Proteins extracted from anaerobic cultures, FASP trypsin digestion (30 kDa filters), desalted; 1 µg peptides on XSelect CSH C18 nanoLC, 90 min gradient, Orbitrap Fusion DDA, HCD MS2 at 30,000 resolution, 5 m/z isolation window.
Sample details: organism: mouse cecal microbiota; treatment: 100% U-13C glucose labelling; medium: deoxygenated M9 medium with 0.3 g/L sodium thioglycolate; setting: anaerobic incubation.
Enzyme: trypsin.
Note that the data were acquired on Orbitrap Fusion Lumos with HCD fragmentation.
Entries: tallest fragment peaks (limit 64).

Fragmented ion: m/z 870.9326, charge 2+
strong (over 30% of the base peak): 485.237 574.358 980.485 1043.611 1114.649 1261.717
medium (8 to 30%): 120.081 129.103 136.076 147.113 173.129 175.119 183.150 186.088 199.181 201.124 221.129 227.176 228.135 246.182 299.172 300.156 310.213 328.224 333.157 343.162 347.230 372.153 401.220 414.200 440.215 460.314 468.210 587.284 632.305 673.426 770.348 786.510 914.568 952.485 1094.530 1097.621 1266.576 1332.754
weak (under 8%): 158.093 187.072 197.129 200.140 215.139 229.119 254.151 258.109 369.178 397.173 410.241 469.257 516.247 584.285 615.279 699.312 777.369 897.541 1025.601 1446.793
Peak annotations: [(175.119, "y1"), (469.257, "y3"), (584.285, "y4"), (699.312, "y5"), (770.348, "y6"), (980.485, "y8"), (1094.530, "y9"), (1266.576, "y11"), (227.176, "b2"), (328.224, "b3"), (158.093, "y1-NH3"), (310.213, "b3-H2O"), (199.181, "a2"), (120.081, "imm. F")]
Best candidate: LLTFGDNPLADDFFR
Posterior probability: 99%
Modified residues: none
Elemental formula: C81H117N19O24
Calculated monoisotopic mass: 1739.8519 Da
Observed mass: 1739.851 Da